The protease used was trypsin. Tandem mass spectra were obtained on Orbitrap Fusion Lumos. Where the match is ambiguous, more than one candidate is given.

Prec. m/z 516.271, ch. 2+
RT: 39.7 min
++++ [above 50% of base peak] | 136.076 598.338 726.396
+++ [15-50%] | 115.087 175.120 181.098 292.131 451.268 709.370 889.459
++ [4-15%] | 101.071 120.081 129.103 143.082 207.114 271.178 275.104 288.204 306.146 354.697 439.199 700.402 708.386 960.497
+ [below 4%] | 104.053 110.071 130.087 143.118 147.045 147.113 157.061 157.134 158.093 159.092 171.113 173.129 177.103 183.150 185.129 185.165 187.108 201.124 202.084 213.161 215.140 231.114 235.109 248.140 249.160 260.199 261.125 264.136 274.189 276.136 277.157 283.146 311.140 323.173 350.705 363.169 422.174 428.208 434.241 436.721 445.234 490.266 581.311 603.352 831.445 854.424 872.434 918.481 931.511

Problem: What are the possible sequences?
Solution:
1. AAYQFYIR: near certain

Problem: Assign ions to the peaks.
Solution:
101.07	imm(Q)
115.09	a2
120.08	imm(F)
136.08	imm(Y)
143.08	b2
158.09	y1-NH3
175.12	y1
207.11	internal-AY-CO
235.11	internal-AY
248.14	internal-QF-CO
249.16	internal-YI-CO
264.14	internal-YQ-CO
271.18	y2-NH3
276.14	internal-QF
277.16	internal-YI
283.15	internal-FY-CO
288.20	y2
292.13	internal-YQ
306.15	b3
311.14	internal-FY
363.17	internal-AYQ
434.24	y3-NH3
436.72	y6-NH3^2
439.20	internal-YQF
445.23	y6^2
451.27	y3
581.31	y4-NH3
598.34	y4
709.37	y5-NH3
726.40	y5
872.43	y6-NH3
889.46	y6
960.50	y7

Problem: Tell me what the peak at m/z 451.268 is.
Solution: Ion y3 is the peak at m/z 451.268: the last 3 residues (YIR), charge 1+.